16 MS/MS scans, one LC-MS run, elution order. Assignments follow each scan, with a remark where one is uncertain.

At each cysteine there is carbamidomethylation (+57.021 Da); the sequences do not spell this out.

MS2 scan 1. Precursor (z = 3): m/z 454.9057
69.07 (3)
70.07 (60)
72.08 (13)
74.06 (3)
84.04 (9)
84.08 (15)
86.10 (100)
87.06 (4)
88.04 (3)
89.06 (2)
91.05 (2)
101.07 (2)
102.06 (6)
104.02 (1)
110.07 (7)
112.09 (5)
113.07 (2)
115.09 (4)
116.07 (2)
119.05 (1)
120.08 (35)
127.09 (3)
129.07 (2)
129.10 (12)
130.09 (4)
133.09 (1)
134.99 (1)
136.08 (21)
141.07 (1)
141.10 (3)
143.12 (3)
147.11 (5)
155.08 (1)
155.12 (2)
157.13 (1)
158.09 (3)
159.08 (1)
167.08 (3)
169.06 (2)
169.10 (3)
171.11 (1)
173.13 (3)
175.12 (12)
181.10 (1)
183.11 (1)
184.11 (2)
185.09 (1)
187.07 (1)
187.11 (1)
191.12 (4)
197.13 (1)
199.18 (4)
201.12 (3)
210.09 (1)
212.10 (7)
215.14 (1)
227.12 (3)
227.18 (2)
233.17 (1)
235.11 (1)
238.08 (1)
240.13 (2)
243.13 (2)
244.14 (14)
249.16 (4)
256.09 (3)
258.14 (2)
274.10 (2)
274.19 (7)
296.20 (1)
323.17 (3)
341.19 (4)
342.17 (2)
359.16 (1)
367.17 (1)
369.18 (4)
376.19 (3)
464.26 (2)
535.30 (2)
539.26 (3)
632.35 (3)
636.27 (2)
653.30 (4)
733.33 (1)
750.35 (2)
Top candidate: EGSLLLPNYNSR
Reliability: firm
Cleavages seen: 7 of 11
Observed mass: 1361.695 Da
Order taken from the database: E1-G2, N10-S11
Explained peaks:
70.07  imm P
84.04  imm E-H2O
86.10  imm L/I
87.06  imm N
102.06  a1
112.09  imm R-NH3
136.08  imm Y
158.09  y1-NH3
159.08  a2
169.06  b2-H2O
173.13  int. SL-CO
175.12  y1
183.11  int. SL-H2O
184.11  int. PN-CO
187.07  b2
199.18  int. LL-CO
201.12  int. SL
212.10  int. PN
227.18  int. LL
240.13  int. GSL-H2O
244.14  y2-H2O
256.09  b3-H2O
258.14  int. GSL
274.10  b3
367.17  y6-NH3++
369.18  b4-H2O
376.19  y3
539.26  y4
636.27  y5-NH3
653.30  y5
733.33  y6-NH3
750.35  y6

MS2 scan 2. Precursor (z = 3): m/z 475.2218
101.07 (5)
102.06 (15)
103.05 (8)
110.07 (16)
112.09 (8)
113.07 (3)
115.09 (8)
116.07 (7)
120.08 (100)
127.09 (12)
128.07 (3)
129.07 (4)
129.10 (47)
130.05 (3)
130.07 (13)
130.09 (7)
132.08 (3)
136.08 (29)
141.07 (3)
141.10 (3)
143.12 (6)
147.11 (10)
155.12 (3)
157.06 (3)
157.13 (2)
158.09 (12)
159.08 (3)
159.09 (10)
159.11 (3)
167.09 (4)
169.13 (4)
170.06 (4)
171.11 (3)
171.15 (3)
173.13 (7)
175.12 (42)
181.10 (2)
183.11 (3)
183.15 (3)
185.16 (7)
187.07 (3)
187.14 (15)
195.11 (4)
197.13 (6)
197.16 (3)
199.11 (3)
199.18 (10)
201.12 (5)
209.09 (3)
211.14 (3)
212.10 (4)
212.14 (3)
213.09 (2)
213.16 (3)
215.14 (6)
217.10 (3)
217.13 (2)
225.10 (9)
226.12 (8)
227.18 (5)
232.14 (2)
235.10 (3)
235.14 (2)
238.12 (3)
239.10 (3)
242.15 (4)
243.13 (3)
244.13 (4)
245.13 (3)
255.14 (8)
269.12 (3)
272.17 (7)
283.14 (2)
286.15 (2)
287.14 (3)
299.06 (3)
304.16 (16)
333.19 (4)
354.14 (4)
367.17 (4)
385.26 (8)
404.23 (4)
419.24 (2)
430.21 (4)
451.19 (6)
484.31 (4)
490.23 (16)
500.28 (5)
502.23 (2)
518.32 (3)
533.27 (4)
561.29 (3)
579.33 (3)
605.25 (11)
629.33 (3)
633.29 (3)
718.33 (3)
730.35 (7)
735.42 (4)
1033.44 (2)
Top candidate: FDKWELDGEER
Reliability: firm
Cleavages seen: 5 of 10
Observed mass: 1422.644 Da
Order taken from the database: F1-E5, G8-E9
Explained peaks:
102.06  imm E
112.09  imm R-NH3
120.08  imm F
158.09  y1-NH3
159.09  imm W
175.12  y1
235.10  a2
286.15  y2-H2O
287.14  y2-NH3
304.16  y2
430.21  int. DKW
490.23  y4
605.25  y5
718.33  y6

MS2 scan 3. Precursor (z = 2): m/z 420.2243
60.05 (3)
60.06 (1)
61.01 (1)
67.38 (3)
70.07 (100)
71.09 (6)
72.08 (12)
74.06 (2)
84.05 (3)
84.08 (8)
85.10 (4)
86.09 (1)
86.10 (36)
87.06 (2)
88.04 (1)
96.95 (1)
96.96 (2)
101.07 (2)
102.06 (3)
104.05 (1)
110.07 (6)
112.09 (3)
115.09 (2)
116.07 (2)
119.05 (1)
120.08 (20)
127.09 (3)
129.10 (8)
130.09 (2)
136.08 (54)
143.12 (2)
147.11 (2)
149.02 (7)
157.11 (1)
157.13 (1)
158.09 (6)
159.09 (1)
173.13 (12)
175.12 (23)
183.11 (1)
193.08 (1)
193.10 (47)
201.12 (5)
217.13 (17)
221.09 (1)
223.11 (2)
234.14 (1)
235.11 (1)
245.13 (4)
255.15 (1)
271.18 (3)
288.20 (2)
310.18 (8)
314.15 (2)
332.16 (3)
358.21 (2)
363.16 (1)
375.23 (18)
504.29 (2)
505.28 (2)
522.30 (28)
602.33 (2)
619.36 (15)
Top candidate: GYPFSLR
Reliability: fair
Observed mass: 838.434 Da
Explained peaks:
60.05  imm S
70.07  imm P
86.10  imm L/I
112.09  imm R-NH3
120.08  imm F
136.08  imm Y
157.11  y1-H2O
158.09  y1-NH3
173.13  int. SL-CO
175.12  y1
183.11  int. SL-H2O
193.10  a2
201.12  int. SL
217.13  int. PF-CO
221.09  b2
235.11  int. FS
245.13  int. PF
271.18  y2-NH3
288.20  y2
310.18  y5++
314.15  int. PFS-H2O
332.16  int. PFS
358.21  y3-NH3
375.23  y3
504.29  y4-H2O
505.28  y4-NH3
522.30  y4
602.33  y5-NH3
619.36  y5

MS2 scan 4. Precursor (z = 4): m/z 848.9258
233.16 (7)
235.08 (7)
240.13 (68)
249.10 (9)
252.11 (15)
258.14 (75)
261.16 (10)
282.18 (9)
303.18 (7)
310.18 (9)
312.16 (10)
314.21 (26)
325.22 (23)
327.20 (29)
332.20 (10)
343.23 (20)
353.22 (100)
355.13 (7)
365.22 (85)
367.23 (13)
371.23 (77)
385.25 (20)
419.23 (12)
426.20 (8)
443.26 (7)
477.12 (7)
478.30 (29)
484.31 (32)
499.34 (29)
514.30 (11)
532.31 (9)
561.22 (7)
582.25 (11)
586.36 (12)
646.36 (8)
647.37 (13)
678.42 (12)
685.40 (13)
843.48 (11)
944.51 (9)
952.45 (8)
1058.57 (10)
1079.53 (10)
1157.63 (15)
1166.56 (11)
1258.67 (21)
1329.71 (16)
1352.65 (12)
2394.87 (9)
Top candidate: unidentified
Observed mass: 3391.674 Da

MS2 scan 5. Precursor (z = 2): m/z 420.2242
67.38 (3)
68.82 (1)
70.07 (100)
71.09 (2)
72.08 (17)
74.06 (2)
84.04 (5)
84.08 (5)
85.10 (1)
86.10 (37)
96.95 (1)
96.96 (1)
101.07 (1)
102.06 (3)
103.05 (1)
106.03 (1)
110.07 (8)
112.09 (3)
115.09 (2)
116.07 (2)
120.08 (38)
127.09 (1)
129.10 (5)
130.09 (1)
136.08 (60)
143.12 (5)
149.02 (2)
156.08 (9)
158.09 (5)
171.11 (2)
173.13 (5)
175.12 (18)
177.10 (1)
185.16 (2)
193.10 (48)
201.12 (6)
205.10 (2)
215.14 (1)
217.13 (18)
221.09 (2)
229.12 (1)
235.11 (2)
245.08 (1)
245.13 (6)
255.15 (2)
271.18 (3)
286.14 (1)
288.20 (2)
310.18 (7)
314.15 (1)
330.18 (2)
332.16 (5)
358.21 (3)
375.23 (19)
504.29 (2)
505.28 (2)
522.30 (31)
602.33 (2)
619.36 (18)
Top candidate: GYPFSLR
Reliability: fair
Observed mass: 838.434 Da
Explained peaks:
70.07  imm P
86.10  imm L/I
112.09  imm R-NH3
120.08  imm F
136.08  imm Y
158.09  y1-NH3
173.13  int. SL-CO
175.12  y1
193.10  a2
201.12  int. SL
217.13  int. PF-CO
221.09  b2
235.11  int. FS
245.13  int. PF
271.18  y2-NH3
288.20  y2
310.18  y5++
314.15  int. PFS-H2O
332.16  int. PFS
358.21  y3-NH3
375.23  y3
504.29  y4-H2O
505.28  y4-NH3
522.30  y4
602.33  y5-NH3
619.36  y5

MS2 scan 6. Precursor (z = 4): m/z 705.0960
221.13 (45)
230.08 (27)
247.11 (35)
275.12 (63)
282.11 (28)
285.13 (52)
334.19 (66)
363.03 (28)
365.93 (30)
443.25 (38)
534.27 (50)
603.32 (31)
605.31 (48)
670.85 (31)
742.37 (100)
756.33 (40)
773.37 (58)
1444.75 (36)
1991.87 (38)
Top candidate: no reliable match
Observed mass: 2816.355 Da

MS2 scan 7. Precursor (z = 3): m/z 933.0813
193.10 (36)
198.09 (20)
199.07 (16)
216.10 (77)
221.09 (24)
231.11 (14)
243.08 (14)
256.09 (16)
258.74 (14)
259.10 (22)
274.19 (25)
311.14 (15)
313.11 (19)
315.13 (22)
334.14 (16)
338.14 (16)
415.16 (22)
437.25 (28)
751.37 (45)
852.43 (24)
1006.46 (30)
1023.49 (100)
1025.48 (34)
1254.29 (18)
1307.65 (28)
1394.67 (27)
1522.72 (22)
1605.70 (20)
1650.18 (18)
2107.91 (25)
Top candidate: TNTDGTGYGSTGYGASGGGIGNTGQEYVR
Reliability: good
Cleavages seen: 8 of 28
Observed mass: 2796.222 Da
Order taken from the database: T1-N2, T3-Y13, G14-A15, S16-I20, G21-N22, G24-E26, V28-R29
Explained peaks:
193.10  int. GY-CO
198.09  b2-H2O
199.07  b2-NH3
216.10  b2
221.09  int. GY
259.10  int. SGGG
274.19  y2
315.13  int. GQE
437.25  y3
751.37  y6
852.43  y7
1006.46  y9-NH3
1023.49  y9
1394.67  y14
1522.72  y16

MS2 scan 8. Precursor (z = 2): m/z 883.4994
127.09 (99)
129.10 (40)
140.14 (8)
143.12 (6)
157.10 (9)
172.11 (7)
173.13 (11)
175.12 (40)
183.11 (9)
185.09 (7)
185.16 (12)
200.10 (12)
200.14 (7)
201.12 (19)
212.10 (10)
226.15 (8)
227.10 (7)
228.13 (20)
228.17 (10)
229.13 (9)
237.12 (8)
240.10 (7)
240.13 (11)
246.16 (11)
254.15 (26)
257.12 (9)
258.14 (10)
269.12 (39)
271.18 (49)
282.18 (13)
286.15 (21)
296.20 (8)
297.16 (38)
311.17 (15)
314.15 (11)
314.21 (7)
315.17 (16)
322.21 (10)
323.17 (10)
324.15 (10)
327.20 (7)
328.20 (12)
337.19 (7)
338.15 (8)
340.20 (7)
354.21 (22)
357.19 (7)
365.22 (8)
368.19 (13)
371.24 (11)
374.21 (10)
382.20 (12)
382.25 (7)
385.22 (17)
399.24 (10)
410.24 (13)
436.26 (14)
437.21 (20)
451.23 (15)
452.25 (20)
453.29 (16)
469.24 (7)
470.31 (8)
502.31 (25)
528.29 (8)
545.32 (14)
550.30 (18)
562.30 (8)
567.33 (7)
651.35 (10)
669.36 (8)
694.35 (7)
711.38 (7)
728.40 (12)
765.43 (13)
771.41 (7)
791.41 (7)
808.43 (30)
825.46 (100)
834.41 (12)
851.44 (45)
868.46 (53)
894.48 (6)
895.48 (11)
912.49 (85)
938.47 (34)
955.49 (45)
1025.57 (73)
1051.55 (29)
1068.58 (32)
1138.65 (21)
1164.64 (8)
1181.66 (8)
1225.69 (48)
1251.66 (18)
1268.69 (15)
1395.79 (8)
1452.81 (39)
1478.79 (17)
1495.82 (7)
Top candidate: no peptide assigned
Observed mass: 1764.984 Da

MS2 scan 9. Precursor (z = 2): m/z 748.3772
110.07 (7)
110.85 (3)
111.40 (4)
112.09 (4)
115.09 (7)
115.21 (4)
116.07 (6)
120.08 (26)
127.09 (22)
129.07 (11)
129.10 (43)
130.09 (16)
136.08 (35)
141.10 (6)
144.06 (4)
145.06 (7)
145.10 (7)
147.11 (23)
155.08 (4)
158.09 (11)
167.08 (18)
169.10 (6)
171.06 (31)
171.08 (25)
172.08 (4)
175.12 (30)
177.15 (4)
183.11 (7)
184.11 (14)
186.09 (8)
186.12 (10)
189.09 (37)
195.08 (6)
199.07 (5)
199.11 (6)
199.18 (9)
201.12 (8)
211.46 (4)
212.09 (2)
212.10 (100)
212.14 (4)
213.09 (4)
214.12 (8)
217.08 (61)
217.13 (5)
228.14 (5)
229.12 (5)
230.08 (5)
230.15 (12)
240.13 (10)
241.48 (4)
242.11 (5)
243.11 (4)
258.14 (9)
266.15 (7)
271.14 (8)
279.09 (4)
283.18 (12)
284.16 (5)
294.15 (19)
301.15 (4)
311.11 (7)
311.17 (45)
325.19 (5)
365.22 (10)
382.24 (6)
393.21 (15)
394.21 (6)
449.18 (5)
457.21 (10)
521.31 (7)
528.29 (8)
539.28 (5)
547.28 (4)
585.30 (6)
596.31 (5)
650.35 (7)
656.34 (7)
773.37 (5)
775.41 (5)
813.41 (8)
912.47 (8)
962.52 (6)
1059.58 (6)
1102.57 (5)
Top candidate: unknown
Observed mass: 1494.740 Da

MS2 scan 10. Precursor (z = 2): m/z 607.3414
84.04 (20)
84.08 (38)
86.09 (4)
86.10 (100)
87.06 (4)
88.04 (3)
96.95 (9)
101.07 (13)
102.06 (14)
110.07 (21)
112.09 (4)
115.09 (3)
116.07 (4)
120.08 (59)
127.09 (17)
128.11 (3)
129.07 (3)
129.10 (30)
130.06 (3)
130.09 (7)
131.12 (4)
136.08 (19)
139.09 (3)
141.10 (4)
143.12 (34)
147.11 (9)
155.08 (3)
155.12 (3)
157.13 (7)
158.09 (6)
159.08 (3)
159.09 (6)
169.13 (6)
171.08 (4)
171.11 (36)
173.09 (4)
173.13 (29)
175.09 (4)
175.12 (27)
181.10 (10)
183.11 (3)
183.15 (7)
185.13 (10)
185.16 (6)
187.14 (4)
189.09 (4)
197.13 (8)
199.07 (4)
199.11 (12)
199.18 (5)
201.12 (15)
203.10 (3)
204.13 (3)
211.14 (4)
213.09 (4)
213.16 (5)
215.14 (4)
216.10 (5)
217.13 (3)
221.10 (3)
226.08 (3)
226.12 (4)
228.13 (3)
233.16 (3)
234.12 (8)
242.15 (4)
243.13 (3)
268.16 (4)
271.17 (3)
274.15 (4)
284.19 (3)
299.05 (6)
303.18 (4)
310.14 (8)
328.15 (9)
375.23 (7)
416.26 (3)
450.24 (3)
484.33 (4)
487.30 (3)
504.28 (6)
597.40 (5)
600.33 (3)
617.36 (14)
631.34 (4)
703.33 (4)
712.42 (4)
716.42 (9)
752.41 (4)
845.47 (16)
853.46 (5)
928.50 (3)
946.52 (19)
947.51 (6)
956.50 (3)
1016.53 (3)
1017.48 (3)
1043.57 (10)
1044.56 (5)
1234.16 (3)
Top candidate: AVPTEVLESIR
Reliability: firm
Cleavages seen: 8 of 10
Observed mass: 1212.668 Da
Order taken from the database: A1-V2, S9-I10
Explained peaks:
84.04  imm E-H2O
86.10  imm L/I
102.06  imm E
112.09  imm R-NH3
143.12  a2
158.09  y1-NH3
171.11  b2
175.12  y1
268.16  b3
271.17  y2-NH3
310.14  int. PTE-H2O
328.15  int. PTE
375.23  y3
504.28  y4
600.33  y5-NH3
617.36  y5
716.42  y6
845.47  y7
928.50  y8-H2O
946.52  y8
1043.57  y9

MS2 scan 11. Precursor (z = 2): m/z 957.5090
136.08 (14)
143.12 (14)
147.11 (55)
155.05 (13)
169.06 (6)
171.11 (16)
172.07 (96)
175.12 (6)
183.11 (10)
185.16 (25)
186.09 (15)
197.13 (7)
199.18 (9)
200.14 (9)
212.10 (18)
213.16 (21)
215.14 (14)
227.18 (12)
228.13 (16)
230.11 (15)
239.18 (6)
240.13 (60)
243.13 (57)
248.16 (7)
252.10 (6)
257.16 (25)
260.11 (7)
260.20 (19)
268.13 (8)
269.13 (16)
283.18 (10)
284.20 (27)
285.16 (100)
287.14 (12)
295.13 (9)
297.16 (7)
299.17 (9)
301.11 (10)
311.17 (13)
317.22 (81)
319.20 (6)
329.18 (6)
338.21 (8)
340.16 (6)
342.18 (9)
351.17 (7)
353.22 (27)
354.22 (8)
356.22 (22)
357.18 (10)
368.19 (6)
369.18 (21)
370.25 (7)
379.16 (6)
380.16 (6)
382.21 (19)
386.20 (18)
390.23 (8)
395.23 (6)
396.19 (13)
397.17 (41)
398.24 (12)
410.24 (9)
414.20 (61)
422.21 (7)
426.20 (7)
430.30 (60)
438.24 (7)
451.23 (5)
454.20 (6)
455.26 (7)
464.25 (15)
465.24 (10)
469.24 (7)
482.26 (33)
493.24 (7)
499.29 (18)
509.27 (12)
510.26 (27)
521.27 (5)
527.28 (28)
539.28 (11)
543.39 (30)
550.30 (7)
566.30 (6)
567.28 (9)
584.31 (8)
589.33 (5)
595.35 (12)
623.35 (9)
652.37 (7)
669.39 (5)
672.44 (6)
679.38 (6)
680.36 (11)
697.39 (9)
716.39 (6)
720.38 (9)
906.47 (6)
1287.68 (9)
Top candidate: VLGQTQPGGVASVMQAAATK
Reliability: good
Cleavages seen: 11 of 19
Observed mass: 1913.003 Da
Order taken from the database: V1-L2, G3-Q4, P7-A11, S12-V13, Q15-A16
Explained peaks:
147.11  y1
185.16  a2
213.16  b2
248.16  y2
319.20  y3
370.25  a4
390.23  y4
398.24  b4
482.26  b5-NH3
499.29  b5
589.33  y6
720.38  y7
906.47  y9
1287.68  y14

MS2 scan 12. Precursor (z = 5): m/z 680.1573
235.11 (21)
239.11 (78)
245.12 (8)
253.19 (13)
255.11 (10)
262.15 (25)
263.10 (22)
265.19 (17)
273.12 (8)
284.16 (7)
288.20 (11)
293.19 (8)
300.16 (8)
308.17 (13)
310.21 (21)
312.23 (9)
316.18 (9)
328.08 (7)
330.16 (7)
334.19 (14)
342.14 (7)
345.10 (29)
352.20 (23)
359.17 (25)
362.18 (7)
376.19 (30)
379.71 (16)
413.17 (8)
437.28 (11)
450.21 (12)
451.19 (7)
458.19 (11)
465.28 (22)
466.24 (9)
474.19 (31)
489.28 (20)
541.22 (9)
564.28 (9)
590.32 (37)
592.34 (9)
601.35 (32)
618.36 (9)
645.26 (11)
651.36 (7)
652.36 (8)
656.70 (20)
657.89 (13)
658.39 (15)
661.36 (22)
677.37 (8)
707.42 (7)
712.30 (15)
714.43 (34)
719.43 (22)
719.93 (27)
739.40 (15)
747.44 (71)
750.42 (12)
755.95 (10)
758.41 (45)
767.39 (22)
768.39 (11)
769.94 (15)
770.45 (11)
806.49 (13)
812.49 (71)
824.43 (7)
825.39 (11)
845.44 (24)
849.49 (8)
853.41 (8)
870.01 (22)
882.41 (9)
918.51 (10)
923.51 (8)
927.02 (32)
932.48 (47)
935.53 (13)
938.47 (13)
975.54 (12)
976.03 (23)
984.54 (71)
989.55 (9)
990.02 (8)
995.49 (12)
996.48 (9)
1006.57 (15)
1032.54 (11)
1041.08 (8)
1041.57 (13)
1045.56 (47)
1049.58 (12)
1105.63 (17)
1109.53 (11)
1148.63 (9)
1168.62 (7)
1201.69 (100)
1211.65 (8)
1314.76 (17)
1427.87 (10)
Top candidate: unidentified
Observed mass: 3395.750 Da

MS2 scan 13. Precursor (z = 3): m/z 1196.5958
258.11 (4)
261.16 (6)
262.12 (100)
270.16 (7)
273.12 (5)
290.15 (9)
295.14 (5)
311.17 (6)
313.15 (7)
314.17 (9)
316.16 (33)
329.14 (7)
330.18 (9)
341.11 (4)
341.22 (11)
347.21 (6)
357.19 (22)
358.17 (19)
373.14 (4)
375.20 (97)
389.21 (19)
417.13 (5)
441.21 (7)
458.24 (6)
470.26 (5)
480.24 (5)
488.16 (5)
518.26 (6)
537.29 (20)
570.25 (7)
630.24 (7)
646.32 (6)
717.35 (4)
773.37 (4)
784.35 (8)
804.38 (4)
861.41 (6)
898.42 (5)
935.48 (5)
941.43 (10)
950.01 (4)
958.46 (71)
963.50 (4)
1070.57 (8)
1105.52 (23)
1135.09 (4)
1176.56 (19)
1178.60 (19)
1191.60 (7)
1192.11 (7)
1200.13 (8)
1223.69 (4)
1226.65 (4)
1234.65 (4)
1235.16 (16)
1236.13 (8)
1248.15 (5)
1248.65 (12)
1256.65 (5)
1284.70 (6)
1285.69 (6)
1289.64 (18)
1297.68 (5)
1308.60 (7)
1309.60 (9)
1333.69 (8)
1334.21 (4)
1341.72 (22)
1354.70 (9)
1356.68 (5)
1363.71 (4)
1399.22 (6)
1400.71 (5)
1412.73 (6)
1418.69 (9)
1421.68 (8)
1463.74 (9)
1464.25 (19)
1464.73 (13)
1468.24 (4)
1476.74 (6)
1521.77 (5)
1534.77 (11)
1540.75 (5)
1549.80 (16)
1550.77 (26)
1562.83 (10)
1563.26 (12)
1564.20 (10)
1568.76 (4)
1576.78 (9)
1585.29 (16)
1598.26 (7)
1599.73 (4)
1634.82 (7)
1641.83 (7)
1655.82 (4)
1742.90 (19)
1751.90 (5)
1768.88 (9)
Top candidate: none found
Observed mass: 3586.766 Da

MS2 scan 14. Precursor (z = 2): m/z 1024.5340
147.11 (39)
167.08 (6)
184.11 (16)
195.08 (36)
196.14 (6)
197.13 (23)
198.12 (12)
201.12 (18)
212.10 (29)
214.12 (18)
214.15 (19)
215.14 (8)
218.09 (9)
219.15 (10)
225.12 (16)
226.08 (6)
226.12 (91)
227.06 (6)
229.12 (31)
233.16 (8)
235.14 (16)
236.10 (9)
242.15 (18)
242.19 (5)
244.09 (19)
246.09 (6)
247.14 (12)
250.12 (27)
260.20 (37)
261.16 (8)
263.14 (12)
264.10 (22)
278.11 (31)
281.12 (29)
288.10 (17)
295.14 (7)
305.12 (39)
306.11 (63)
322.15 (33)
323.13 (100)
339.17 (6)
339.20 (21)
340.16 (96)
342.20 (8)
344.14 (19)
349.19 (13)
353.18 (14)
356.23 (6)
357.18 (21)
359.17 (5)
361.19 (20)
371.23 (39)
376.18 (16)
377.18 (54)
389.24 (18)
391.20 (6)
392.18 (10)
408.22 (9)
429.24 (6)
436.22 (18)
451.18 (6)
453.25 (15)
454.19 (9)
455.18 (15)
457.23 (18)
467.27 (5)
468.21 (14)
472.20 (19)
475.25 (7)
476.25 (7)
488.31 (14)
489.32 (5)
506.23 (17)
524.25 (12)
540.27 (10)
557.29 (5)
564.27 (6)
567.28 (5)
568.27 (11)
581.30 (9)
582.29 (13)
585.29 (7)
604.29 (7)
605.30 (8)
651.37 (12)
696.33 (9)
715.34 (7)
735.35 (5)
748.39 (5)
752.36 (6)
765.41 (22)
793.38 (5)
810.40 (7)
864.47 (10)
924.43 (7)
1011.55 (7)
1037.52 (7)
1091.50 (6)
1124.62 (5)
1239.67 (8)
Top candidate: NPQLQDLDIFVNYVEIK
Reliability: firm
Cleavages seen: 15 of 16
Observed mass: 2047.053 Da
Order taken from the database: N1-P2
Explained peaks:
147.11  y1
184.11  a2
195.08  b2-NH3
212.10  b2
242.19  y2-H2O
260.20  y2
322.15  b3-H2O
323.13  b3-NH3
339.20  int. PQL
340.16  b3
342.20  int. LDI
344.14  int. DLD
357.18  int. LQD
361.19  int. FVN
371.23  y3-H2O
376.18  int. DIF
377.18  int. VNY
389.24  y3
392.18  int. YVE
436.22  b4-NH3
453.25  b4
457.23  int. DLDI
472.20  int. QDLD
475.25  int. DIFV
476.25  int. VNYV
488.31  y4
524.25  int. FVNY
564.27  b5-NH3
581.30  b5
582.29  int. PQLQD
651.37  y5
696.33  b6
748.39  y6-NH3
765.41  y6
864.47  y7
924.43  b8
1011.55  y8
1037.52  b9
1124.62  y9
1239.67  y10

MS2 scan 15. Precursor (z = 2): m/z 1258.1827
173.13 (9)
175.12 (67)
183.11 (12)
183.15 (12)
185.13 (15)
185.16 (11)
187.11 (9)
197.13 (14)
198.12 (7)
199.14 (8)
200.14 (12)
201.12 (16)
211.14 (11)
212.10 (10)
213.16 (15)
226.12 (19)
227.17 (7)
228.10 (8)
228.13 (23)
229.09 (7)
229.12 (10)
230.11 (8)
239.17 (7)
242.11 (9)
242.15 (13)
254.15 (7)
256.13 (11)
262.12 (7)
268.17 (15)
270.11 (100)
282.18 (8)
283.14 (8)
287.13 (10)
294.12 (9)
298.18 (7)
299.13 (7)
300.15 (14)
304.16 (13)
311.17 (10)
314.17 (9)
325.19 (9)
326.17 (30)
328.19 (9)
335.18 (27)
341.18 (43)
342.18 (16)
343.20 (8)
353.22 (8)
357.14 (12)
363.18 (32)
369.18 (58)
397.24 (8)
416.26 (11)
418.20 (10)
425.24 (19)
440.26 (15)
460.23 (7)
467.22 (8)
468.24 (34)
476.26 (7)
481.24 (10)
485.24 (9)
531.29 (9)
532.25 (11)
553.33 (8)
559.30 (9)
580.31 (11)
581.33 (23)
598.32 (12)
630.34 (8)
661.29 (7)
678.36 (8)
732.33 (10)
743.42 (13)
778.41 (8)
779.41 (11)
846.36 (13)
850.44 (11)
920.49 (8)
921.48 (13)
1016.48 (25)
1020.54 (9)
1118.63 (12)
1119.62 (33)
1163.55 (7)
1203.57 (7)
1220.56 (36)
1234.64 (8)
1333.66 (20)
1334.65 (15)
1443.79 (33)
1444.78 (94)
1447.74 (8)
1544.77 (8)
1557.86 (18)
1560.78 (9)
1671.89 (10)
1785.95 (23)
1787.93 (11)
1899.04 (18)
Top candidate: LAGTSSVINDLPLDVVAATFNLER
Reliability: good
Cleavages seen: 15 of 23
Observed mass: 2514.351 Da
Order taken from the database: L1-A2, S5-D10, P12-L13, N21-L22
Explained peaks:
175.12  y1
185.13  b2
212.10  int. AGT-H2O
230.11  int. AGT
242.15  b3
287.13  y2-NH3
304.16  y2
314.17  int. DVV
325.19  b4-H2O
326.17  int. DLP
328.19  int. LDV
343.20  b4
425.24  int. PLDV
531.29  y4
598.32  b7-H2O
678.36  y5
779.41  y6
850.44  y7
921.48  y8
1020.54  y9
1119.62  y10
1234.64  y11
1444.78  y13
1557.86  y14

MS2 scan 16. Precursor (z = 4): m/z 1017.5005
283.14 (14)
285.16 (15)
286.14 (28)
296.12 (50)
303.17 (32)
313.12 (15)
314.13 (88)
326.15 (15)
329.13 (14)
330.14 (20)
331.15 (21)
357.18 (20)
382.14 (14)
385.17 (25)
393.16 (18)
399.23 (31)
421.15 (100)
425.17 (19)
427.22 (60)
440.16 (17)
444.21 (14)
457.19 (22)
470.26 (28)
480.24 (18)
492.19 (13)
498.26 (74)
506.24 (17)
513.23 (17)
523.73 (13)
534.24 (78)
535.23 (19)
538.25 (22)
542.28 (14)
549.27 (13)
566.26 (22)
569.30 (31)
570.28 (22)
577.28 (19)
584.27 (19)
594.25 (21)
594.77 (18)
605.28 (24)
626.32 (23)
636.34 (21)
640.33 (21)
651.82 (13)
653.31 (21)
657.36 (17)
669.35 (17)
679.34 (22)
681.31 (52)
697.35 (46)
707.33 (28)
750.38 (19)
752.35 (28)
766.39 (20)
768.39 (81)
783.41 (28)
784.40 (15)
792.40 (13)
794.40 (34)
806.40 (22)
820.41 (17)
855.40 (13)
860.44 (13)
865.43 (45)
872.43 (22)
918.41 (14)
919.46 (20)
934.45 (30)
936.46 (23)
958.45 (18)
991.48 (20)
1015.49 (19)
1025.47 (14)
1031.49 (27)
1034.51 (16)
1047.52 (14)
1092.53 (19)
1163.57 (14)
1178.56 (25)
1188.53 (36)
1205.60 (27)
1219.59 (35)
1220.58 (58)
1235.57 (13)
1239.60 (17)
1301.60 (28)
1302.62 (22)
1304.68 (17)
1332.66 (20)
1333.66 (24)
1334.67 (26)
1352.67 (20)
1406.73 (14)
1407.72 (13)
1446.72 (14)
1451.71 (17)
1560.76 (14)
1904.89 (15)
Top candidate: AAQPSEIAPCYLFLASLQDSSYFTGQVLHPNGGMIVNA
Reliability: good
Cleavages seen: 10 of 37
Observed mass: 4065.973 Da
Order taken from the database: A1-E6, F13-T24, G25-H29, P30-I35, V36-A38
Explained peaks:
285.16  y3-H2O
286.14  y3-NH3
303.17  y3
399.23  y4-NH3
566.26  b6-H2O
584.27  b6
679.34  b7-H2O
697.35  b7
750.38  b8-H2O
768.39  b8
855.40  y9-NH3
865.43  b9
872.43  y9
1025.47  b10
1188.53  b11
1301.60  b12
1332.66  y13-NH3
1333.66  y13-NH3 isotope
1334.67  y13-NH3 2nd isotope
1406.73  y14

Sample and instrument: The proteins had been digested by trypsin. The fragments were produced by HCD.